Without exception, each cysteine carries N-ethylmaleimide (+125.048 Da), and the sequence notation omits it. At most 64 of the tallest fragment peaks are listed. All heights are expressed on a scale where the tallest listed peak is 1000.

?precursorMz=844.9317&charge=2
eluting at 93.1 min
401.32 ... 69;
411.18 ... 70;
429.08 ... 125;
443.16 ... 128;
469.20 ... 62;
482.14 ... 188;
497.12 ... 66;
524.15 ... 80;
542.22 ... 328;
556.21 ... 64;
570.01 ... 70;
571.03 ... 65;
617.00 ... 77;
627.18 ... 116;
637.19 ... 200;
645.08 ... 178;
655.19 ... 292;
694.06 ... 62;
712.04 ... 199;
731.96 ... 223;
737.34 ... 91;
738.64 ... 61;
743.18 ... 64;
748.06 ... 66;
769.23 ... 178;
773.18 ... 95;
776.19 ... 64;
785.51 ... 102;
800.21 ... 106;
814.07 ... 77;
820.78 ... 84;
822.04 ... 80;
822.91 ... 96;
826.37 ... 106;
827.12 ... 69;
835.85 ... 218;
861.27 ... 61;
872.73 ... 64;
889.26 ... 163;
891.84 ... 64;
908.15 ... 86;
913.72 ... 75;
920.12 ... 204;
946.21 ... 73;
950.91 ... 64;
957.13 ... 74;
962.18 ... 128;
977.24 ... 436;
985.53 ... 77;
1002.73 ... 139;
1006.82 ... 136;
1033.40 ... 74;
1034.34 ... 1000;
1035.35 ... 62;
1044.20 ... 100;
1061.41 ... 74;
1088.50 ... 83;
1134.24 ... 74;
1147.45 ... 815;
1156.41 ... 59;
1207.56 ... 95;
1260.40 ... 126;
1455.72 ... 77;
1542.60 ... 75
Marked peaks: 482.14 -> y4, 645.08 -> y5 +Y, 731.96 -> y6 +S, 920.12 -> y8 +GM, 977.24 -> y9 +G, 1034.34 -> y10 +G, 1147.45 -> y11 +I, 1260.40 -> y12 +I, 429.08 -> b4, 542.22 -> b5 +I, 655.19 -> b6 +I, 712.04 -> b7 +G, 769.23 -> b8 +G, 826.37 -> b9 +G, 957.13 -> b10 +M, 1044.20 -> b11 +S, 1207.56 -> b12 +Y, 1455.72 -> b14 +TF, 1542.60 -> b15 +S, 411.18 -> b4-H2O, 524.15 -> b5-H2O, 637.19 -> b6-H2O, 694.06 -> b7-H2O, 627.18 -> a6 or y5-H2O, 835.85 -> p-H2O^2+, 1035.35 -> y10 iso1
Leading candidate: VDTLIIGGGMSYTFSK
Confidence: 99%
Next best: none
PTMs: none; Explained intensity: 64%; Bond coverage: 11 of 15; Order taken from the database: V1-L4, T13-F14

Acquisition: Proteolysis: trypsin. Recorded with CID fragmentation (instrument: Orbitrap Fusion Lumos). Expect fragment mass errors of up to 0.5 m/z.